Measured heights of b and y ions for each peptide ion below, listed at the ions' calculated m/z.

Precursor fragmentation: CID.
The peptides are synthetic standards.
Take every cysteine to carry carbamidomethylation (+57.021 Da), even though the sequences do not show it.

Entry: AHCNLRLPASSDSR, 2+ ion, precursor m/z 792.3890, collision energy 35
262.151	49	y2
360.170	1	y7^2
369.134	2	b3
377.178	2	y3
416.712	1	y8^2
433.227	1	b7^2
464.210	1	y4
481.753	1	b8^2
483.177	1	b4
517.272	1	b9^2
551.242	3	y5
551.304	3	y10^2
596.261	4	b5
604.304	1	b11^2
608.326	2	y11^2
622.279	2	y6
661.817	4	b12^2
688.341	5	y12^2
705.333	3	b13^2
719.332	15	y7
752.362	10	b6
832.416	9	y8
865.446	8	b7
962.499	1	b8
988.517	1	y9
1033.536	2	b9
1101.601	1	y10
1120.568	1	b10
1207.600	1	b11
1215.644	1	y11
1322.627	100	b12
1375.675	1	y12
1409.659	3	b13

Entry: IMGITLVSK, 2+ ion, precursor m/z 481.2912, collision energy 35
147.113	1	y1
234.145	1	y2
245.132	18	b2
274.176	1	y5^2
302.153	3	b3
333.213	1	y3
359.229	1	y7^2
415.237	5	b4
424.749	2	y8^2
446.297	1	y4
516.285	1	b5
547.345	13	y5
629.369	1	b6
660.429	2	y6
717.451	100	y7
728.438	1	b7
815.470	1	b8
848.491	9	y8

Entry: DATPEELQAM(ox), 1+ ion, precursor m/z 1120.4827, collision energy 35
365.149	4	y3
385.172	1	b4
478.233	8	y4
514.214	1	b5
607.276	5	y5
643.257	3	b6
736.318	1	y6
756.341	17	b7
833.371	100	y7
884.400	41	b8
934.419	26	y8
955.437	74	b9
1005.456	4	y9